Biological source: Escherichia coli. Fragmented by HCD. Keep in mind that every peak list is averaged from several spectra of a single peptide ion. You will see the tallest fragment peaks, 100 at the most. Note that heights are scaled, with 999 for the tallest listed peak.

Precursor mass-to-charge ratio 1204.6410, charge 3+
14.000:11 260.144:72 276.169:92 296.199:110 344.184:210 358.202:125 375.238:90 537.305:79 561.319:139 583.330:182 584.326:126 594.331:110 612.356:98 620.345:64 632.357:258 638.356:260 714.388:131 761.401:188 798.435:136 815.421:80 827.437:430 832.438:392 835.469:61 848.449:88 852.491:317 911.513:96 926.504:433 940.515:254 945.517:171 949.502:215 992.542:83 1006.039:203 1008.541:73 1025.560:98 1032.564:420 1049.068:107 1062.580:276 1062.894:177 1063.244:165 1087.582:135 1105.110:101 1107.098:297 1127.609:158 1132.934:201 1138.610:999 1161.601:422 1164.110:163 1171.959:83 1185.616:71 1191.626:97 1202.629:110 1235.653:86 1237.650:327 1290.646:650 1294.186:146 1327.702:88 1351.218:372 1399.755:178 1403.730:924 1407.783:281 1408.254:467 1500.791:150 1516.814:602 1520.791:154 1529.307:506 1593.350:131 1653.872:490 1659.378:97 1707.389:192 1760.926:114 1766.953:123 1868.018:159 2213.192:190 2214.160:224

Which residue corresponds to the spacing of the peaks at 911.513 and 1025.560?
The spacing comes out at 114.047. That corresponds to asparagine (N), residue mass 114.043.

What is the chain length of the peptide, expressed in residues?
A total of 31 residues.

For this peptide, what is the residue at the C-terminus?
R = arginine.

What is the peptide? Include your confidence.
VVPMKGWLNIFNPTFTLHLLEESIAEAWVTR
Probability correct: 99%
Other contenders: none

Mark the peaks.
y29(3+) at 1138.61, y12 at 1403.73, y11 at 1290.65, y13 at 1516.81, y26(2+) at 1529.31, y14 at 1653.87, y14(2+) at 827.44, y10 at 1161.60, y9 at 1032.56, y7 at 832.44, y23(2+) at 1351.22, y21(2+) at 1237.65, y19(2+) at 1107.10, y24(2+) at 1407.78, y5 at 632.36, y19+i at 2214.16, y29(2+) at 1707.39, y19 at 2213.19, y6 at 761.40, b12 at 1399.76, y8 at 945.52, y20(2+) at 1164.11, y16 at 1868.02, y26-NH3(2+) at 1520.79, y25(2+) at 1500.79, y22(2+) at 1294.19, y4 at 561.32, b7 at 798.44, y27(2+) at 1593.35, y15 at 1766.95, b3 at 296.20, b19(2+) at 1105.11, b6 at 612.36, b9 at 1025.56, b8 at 911.51, y2 at 276.17, y3 at 375.24, y7-NH3 at 815.42, b9-NH3 at 1008.54, int MK at 260.14